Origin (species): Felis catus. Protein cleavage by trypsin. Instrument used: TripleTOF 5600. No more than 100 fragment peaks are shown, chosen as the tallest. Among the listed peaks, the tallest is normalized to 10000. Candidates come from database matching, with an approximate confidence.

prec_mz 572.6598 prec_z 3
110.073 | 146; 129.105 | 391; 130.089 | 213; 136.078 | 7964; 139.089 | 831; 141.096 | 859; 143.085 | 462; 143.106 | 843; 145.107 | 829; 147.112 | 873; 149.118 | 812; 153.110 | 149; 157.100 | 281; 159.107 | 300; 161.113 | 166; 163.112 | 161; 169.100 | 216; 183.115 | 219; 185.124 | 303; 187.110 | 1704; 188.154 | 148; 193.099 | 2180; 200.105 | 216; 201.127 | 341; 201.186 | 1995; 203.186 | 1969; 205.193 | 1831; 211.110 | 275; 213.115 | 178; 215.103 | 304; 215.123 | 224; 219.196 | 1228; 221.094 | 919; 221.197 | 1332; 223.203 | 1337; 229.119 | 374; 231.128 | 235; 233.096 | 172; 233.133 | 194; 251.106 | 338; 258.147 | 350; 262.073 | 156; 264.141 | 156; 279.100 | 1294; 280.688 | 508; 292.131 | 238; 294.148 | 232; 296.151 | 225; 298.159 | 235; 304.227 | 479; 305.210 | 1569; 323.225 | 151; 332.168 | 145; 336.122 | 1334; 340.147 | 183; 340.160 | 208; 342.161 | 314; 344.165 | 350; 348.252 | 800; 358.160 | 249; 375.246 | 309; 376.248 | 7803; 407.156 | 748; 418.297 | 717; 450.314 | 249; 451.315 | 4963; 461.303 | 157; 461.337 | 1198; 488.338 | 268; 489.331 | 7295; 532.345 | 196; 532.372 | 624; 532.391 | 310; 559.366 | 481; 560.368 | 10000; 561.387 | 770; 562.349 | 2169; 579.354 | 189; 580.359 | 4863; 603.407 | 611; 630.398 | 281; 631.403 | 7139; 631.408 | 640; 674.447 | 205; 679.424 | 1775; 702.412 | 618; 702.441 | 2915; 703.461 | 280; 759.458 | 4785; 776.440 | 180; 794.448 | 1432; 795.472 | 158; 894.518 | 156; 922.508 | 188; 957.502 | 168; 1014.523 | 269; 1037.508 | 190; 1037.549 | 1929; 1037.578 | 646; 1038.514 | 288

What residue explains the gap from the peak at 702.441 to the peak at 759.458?
The step is 57.017; glycine (G) has residue mass 57.021 and matches it.

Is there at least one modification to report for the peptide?
Yes, the following: an iTRAQ 8-plex tag on the N-terminus and an iTRAQ 8-plex tag on K11.

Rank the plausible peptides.
(+304.21)-ALAAAGYDVEK(+304.21), 99%

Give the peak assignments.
{"b3": 560.368, "b1": 376.248, "b2": 489.331, "y1": 451.315, "y2": 580.359, "b6": 759.458, "b5": 702.441, "y2-H2O": 562.349, "b8": 1037.549, "y3": 679.424, "tag ion": 305.210, "y4": 794.448, "a2": 461.337, "a1": 348.252, "AGYD internal": 407.156, "b4": 631.408, "a3": 532.372, "a4": 603.407, "VE internal": 229.119, "DV internal": 215.103, "y6": 1014.523, "a5": 674.447, "y4-H2O": 776.440, "y5": 957.502}

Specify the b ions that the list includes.
b1, b2, b3, b4, b5, b6 and b8.

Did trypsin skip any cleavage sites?
Missed cleavages: none.

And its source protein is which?
H15 domain-containing protein (H1-3, A0ABI7Y5R8), residues 66 to 76 (not unique: other genes encoding it, 2).

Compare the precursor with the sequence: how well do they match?
m/z (calc) = 572.6644; error = -8.1 ppm.